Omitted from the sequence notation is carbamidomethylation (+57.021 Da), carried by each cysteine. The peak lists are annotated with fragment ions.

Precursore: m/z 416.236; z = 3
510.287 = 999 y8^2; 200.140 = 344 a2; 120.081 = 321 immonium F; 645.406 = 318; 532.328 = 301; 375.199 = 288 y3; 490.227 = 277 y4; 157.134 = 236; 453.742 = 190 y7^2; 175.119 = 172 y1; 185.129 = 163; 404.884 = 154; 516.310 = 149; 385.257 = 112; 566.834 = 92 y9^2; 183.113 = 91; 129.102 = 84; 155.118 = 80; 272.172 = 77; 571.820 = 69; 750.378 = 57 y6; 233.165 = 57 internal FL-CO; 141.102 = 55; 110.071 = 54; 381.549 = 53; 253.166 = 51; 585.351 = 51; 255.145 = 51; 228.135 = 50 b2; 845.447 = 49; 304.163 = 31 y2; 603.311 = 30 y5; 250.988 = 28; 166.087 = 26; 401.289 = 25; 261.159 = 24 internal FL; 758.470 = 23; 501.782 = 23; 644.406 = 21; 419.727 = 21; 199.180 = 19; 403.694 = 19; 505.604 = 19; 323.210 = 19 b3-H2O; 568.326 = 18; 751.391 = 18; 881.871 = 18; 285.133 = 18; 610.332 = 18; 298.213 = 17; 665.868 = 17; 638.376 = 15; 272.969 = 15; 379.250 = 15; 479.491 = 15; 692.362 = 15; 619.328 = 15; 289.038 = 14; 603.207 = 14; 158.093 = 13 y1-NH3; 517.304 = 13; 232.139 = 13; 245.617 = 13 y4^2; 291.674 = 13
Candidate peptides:
1. NILRFLDAER, probability 99%
Modified residues: none
Calculated monoisotopic mass: 1245.6830 Da
Share of listed intensity explained: 52%
Source protein: CMP-N-acetylneuraminate-poly-alpha-2,8-sialyltransferase (ST8SIA4, Q92187)
Species: Homo sapiens
Neutral mass: 1245.686 Da
Residues the ladder does not order: none

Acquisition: Organism(s): Homo sapiens. Protease for the digest: trypsin. Peptides were fragmented with HCD.